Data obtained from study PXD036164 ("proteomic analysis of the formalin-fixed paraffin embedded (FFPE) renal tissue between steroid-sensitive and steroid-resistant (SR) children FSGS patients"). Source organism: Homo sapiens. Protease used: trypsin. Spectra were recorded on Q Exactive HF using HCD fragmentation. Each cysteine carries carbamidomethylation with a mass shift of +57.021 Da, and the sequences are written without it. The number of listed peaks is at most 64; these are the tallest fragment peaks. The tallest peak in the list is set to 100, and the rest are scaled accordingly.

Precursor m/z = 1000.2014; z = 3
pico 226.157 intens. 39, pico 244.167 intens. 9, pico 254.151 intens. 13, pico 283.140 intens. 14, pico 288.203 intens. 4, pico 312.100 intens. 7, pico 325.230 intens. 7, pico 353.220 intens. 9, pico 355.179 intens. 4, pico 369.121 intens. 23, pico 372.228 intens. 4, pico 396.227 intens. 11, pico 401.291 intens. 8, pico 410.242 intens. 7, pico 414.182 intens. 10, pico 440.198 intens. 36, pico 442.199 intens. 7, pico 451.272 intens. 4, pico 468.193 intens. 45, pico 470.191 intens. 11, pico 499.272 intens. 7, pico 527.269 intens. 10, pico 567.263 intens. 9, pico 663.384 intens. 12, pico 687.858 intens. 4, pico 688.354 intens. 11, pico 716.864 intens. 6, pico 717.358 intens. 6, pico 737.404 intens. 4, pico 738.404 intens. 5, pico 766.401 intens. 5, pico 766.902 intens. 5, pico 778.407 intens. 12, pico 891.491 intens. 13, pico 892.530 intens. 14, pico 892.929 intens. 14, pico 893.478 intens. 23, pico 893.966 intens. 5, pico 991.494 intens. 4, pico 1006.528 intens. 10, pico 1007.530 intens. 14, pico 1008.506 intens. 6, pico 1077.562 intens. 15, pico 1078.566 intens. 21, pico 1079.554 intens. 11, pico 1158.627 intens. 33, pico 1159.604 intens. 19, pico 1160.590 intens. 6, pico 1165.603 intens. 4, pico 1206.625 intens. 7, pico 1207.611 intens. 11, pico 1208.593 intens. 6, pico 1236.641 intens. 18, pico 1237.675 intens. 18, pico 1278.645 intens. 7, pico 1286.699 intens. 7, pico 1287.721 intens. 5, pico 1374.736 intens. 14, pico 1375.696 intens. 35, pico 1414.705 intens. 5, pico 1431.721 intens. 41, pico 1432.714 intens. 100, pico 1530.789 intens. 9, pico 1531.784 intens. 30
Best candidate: MPGQLPILEGEVFDSVKPGLSAFVDQPK
Conf.: 90%
Formula: C137H216N32O41S; Monoisotopic mass: 2997.5521 Da; Mass error: +10.1 ppm; Share of listed intensity explained: 16%; Source protein: Nucleoside diphosphate phosphatase ENTPD5 (ENTPD5, O75356)
Peak identities: 226.16 -> y2-H2O | 1158.63 -> y11 | 1236.64 -> y23²⁺ | 527.27 -> b5 | 414.18 -> b4 | 244.17 -> y2 | 499.27 -> a5 | 1286.70 -> y12 | 1165.60 -> b11 | 737.40 -> b7 | 372.23 -> y3